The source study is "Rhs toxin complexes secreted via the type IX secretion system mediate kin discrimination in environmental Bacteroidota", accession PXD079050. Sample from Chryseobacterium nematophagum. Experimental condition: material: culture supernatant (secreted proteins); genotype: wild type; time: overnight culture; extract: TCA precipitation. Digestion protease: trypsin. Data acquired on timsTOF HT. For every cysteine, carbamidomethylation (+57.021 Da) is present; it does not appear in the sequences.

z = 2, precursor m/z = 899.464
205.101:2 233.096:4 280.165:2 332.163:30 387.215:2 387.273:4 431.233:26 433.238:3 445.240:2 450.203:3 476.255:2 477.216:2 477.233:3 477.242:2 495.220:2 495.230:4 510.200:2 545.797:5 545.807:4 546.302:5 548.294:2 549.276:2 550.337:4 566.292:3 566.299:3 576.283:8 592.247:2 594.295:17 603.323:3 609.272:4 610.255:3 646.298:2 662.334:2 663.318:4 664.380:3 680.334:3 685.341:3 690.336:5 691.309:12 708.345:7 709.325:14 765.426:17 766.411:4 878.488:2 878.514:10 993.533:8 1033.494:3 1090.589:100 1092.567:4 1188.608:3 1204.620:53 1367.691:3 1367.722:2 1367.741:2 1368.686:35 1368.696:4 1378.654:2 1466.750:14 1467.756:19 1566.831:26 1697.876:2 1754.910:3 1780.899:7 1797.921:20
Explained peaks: 387.273 -> y3; 550.337 -> y4; 664.380 -> y5; 765.426 -> y6; 878.514 -> y7; 993.533 -> y8; 1090.589 -> y9; 545.797 -> y9^2; 1204.620 -> y10; 1367.691 -> y11; 1466.750 -> y12; 233.096 -> b2; 332.163 -> b3; 431.233 -> b4; 594.295 -> b5; 708.345 -> b6; 1033.494 -> b9; 576.283 -> b5-H2O; 690.336 -> b6-H2O; 691.309 -> b6-NH3; 205.101 -> a2; 566.299 -> a5; 1797.921 -> parent; 546.302 -> y9^2 iso1; 1467.756 -> y12 iso1
Ranked matches: {"TMVVYNPDITNYIVR": "high"}
Monoisotopic mass: 1796.9131 Da
Bonds covered: 11 of 14
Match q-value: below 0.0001